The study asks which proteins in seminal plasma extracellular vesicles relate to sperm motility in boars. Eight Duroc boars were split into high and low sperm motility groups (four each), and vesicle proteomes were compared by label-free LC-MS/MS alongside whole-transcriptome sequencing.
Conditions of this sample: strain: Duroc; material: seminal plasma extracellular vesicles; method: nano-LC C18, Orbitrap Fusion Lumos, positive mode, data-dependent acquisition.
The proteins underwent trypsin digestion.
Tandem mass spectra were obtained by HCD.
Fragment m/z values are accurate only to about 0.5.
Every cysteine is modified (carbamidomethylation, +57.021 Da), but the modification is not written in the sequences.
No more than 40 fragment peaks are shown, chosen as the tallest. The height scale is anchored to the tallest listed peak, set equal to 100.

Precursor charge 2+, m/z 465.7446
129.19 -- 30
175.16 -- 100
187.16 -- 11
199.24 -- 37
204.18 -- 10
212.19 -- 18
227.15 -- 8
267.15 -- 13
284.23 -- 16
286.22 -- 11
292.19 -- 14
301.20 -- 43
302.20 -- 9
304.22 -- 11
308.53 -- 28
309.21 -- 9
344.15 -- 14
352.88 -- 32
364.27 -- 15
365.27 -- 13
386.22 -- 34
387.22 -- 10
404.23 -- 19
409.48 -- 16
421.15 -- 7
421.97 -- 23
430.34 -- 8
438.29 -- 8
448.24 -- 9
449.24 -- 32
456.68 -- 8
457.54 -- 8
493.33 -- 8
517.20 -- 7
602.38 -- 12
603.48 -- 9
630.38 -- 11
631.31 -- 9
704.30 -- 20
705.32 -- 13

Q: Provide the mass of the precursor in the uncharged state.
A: 929.475 Da, i.e. (m/z − 1.00728) × 2.

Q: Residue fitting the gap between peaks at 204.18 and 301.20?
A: The difference is 97.02, which corresponds to proline (P), residue mass 97.05.

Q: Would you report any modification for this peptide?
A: No modifications to list.

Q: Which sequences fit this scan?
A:
1. LLHEHPNA (99%)

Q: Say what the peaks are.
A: 187.16 [y_2-NH3], 199.24 [a_2], 204.18 [y_2], 227.15 [b_2], 284.23 [y_5++ or y_3-NH3], 301.20 [y_3], 352.88 [y_6++], 364.27 [b_3], 409.48 [y_7++], 421.15 [y_4-NH3], 438.29 [y_4], 456.68 [prec-H2O++], 493.33 [b_4], 630.38 [b_5], 704.30 [y_6]

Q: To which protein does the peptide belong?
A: C-type natriuretic peptide (NPPC, P18104), residues 88 to 95.

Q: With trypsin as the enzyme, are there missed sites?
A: The peptide contains none.